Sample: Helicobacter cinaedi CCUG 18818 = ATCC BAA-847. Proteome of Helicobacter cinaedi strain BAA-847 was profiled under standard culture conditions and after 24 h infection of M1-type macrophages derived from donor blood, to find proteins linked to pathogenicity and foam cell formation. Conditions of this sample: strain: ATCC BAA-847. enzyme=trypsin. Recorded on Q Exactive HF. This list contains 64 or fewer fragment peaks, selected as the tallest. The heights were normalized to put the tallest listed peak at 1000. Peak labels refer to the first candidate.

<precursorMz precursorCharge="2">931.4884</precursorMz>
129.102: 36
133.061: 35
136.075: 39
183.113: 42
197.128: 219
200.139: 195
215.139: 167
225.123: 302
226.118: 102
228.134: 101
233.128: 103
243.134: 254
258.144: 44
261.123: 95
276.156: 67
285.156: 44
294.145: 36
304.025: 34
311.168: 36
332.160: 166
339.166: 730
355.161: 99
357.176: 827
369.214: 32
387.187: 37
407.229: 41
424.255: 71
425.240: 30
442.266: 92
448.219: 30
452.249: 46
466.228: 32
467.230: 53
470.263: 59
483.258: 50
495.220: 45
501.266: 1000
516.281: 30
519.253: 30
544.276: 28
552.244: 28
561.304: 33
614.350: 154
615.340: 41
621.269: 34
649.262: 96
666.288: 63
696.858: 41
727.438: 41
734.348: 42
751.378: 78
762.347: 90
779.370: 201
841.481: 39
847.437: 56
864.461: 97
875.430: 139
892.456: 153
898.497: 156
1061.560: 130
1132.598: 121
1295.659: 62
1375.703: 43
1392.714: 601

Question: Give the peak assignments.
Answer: 276.156 (y2 +EK); 501.266 (y4 +PQ); 614.350 (y5 +L); 727.438 (y6 +L); 841.481 (y7 +N); 898.497 (y8 +G); 1061.560 (y9 +Y); 1132.598 (y10 +A); 1295.659 (y11 +Y); 1392.714 (y12 +P); 696.858 (y12^2+); 243.134 (b2 +EL); 357.176 (b3 +N); 470.263 (b4 +I); 129.102 (y1-H2O); 258.144 (y2-H2O); 387.187 (y3-NH3); 483.258 (y4-H2O); 225.123 (b2-H2O); 339.166 (b3-H2O); 452.249 (b4-H2O); 215.139 (a2); 442.266 (a4); 200.139 (internal LN-CO); 226.118 (internal PQ); 228.134 (internal LN); 233.128 (internal PY-CO); 261.123 (internal PY); 285.156 (internal GNL); 332.160 (internal PYA); 355.161 (internal PQE); 448.219 (internal YGNL); 495.220 (internal PYAY); 552.244 (internal PYAYG); 666.288 (internal PYAYGN); 136.075 (immonium Y)

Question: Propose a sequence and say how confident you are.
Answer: ELNIPYAYGNLLPQEK
Certainty: confident, 99%

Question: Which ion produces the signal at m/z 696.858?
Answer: m/z 696.858 is identified as y12^2+, representing the last 12 residues (PYAYGNLLPQEK), charge 2+.

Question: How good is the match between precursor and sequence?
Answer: Taking 931.4884 as the calculated m/z, the error equals 0.0 ppm.